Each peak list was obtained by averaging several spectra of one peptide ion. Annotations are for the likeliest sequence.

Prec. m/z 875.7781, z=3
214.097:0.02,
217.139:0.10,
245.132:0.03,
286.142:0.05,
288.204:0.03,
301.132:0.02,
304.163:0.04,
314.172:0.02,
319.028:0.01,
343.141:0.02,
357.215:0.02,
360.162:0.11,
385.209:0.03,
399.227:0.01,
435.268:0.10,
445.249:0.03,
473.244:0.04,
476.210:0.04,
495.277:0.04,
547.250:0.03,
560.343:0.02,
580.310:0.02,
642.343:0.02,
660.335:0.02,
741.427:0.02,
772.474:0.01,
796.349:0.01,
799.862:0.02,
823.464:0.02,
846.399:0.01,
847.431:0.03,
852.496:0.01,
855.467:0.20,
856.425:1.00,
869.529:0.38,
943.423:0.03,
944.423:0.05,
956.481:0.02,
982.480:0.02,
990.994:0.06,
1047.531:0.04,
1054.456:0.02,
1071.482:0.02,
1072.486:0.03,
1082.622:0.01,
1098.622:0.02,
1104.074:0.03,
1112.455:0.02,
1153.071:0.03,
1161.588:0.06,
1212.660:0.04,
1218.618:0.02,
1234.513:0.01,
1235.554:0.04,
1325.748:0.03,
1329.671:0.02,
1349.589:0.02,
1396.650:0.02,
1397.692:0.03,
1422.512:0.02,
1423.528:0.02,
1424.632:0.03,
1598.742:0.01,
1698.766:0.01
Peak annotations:
y7: 772.47
y8: 869.53
y8++: 435.27
y10: 1082.62
b2: 245.13
b3: 360.16
b4: 473.24
y8-NH3: 852.50
a2: 217.14
a4: 445.25
int. PKEQP: 580.31
Top candidate: MLDLIC[+57.0215]PKEQPCDNVPATRPTVK, 0.90
Modifications: carbamidomethylation on C6; Theoretical neutral mass: 2624.3125 Da; Explained intensity: 25%; Cleavages seen: 6 of 22; Protein match: Periplasmic trehalase (treA, P13482); Taxon: Escherichia coli

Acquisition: Source organism: Escherichia coli. Fragmentation technique: HCD.